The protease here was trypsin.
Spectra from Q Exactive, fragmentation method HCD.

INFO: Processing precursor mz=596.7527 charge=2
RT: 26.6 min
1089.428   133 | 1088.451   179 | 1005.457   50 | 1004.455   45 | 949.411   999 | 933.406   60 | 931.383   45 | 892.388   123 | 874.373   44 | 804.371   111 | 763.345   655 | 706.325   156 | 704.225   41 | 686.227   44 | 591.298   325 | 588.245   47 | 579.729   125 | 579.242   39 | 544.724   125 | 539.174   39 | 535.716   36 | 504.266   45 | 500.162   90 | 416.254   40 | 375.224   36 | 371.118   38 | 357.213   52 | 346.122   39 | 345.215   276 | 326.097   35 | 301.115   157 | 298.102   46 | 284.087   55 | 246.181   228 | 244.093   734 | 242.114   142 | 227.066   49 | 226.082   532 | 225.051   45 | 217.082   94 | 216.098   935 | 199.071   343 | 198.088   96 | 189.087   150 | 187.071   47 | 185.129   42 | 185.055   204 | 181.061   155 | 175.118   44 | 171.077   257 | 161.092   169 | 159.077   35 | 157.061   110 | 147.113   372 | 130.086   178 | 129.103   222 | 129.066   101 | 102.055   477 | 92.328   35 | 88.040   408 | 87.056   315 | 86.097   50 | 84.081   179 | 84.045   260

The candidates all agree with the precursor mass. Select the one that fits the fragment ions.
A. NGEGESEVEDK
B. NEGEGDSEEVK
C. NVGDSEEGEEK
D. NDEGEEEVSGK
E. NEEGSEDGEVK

(B)
In terms of matched b and y ions, the counts are 4 for A, 11 for B, 1 for C, 1 for D and 6 for E.

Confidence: secure, 99%
Identified fragments: 84.045 is imm E-H2O, 84.081 is imm K-NH3, 87.056 is a1, 88.040 is imm D, 102.055 is imm E, 129.103 is y1-H2O, 130.086 is y1-NH3, 147.113 is y1, 159.077 is int. EG-CO, 187.071 is int. EG, 199.071 is int. SE-H2O, 216.098 is a2, 217.082 is int. SE, 226.082 is b2-H2O, 227.066 is b2-NH3, 244.093 is b2, 246.181 is y2, 284.087 is b3-NH3, 301.115 is b3, 346.122 is int. SEE, 357.213 is y3-H2O, 375.224 is y3, 504.266 is y4, 591.298 is y5, 706.325 is y6, 763.345 is y7, 874.373 is y8-H2O, 892.388 is y8, 949.411 is y9
Likely also present: TSAEDSDAAPTK/2 at m/z 596.78, with 189.087 is b2, 345.215 is y3, 416.254 is y4, 804.371 is y8, 1004.455 is y10